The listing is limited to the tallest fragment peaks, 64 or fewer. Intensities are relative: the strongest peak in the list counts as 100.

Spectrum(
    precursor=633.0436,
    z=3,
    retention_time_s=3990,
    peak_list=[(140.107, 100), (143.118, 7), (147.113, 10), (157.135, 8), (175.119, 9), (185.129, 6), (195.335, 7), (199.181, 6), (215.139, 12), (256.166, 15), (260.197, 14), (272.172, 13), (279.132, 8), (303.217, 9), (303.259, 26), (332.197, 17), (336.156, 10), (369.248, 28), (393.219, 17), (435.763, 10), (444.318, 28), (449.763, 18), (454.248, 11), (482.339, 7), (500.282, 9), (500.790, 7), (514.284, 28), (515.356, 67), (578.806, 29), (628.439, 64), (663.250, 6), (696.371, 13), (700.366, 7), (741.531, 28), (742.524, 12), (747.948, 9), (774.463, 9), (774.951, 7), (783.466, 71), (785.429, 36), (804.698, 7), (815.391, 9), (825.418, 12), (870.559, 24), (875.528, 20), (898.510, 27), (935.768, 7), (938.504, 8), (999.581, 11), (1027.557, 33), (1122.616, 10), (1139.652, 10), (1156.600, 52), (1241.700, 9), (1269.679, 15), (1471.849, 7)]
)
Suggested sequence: FK[Propionyl]ARPELEELLAK[Propionyl]LK - 0.90
Modified residues: propionylation on K2 and propionylation on K13
Theoretical neutral mass: 1896.1084 Da
Mass error: +0.3 ppm
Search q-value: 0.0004
Protein: Large ribosomal subunit protein mL48 (MRPL48, Q96GC5)
Protein positions: 198-212
Species: Homo sapiens
Peak identities: 783.466 [y13(2+)]; 515.356 [y4]; 628.439 [y5]; 1156.600 [b9]; 785.429 [b6]; 1027.557 [b8]; 578.806 [b9(2+)]; 444.318 [y3]; 514.284 [b8(2+)]; 369.248 [internal LAK[Propionyl]]; 898.510 [b7]; 870.559 [y7]; 875.528 [y14(2+)]; 449.763 [b7(2+)]; 332.197 [b2]; 393.219 [b6(2+)]; 256.166 [internal K[Propionyl]A]; 1269.679 [b10]; 260.197 [y2]; 147.113 [y1]; 747.948 [y12(2+)]; 774.463 [y13-H2O(2+)]; 157.135 [internal LA-CO]; 774.951 [y13-NH3(2+)]; 185.129 [internal LA]

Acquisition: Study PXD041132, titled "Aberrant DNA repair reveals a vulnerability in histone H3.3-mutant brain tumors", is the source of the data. Origin (species): Homo sapiens. The sample: strain: U2OS; material: cells (histone gel bands from total extract). Proteins were subjected to digestion with trypsin. For these measurements the instrument was Q Exactive HF and fragmentation was done by HCD.